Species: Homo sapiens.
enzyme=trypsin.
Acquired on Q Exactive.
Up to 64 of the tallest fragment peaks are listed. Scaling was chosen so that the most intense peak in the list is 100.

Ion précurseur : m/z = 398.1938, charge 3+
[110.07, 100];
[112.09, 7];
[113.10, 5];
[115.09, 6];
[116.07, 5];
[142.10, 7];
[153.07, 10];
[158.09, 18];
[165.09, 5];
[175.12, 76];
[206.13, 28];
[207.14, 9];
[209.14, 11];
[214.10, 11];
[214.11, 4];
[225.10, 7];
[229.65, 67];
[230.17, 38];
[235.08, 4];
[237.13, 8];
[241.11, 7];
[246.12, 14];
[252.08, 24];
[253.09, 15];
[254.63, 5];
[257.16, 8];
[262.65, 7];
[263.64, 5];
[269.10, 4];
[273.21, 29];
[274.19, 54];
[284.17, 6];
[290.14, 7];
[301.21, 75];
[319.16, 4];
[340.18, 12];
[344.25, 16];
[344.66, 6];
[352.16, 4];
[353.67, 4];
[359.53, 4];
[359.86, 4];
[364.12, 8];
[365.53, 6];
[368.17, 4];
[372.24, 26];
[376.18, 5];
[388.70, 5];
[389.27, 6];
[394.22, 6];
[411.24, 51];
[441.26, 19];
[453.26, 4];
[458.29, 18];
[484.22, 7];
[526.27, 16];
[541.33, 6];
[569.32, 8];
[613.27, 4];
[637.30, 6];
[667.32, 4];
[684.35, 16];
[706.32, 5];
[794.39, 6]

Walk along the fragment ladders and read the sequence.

The precursor's neutral mass is 1191.560 Da, given m/z 398.1938 and charge 3+.

Series: y; read from: C-terminus; start: water plus a proton (19.018):
y1 175.12: +156.10 = R
y2 274.19: +99.07 = V
y3 411.24: +137.05 = H
y4 526.27: +115.03 = D
From: last y ion; to: whole peptide (MH+); difference: 666.30 = a gap that this step does not resolve

The b ions, taken from the N-terminus, build up from a proton (1.007):
b1 301.21: +300.20 = A with the terminal +229.16
b2 372.24: +71.03 = A

Between the cleavages of b 372.24 and y 526.27, by the precursor mass: 295.06 = a gap that this step does not resolve

Reading, N- to C-terminus: (+229.16)-AA<295.06>DHVR (unresolved stretches are given as masses).

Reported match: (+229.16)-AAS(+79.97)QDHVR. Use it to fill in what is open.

Gap 295.06 -> S(+79.97)Q (295.057)
Calculated mass 1191.560 Da; observed 1191.560 Da.

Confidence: 99%
Matched peaks:
175.12  y(1)
274.19  y(2)
411.24  y(3)
206.13  y(3)++
526.27  y(4)
263.64  y(4)++
301.21  b(1)
372.24  b(2)
158.09  y(1)-NH3
257.16  y(2)-NH3
394.22  y(3)-NH3
254.63  y(4)-H2O++
637.30  y(5)-NH3
319.16  y(5)-NH3++
794.39  y(7)-H3PO4
441.26  b(3)-H3PO4
569.32  b(4)-H3PO4
684.35  b(5)-H3PO4
273.21  a(1)
344.25  a(2)
365.53  p-H3PO4+++
209.14  HV-CO internal
225.10  DH-CO internal
237.13  HV internal
253.09  DH internal
352.16  DHV internal
110.07  immonium H
112.09  immonium R-NH3
230.17  tag ion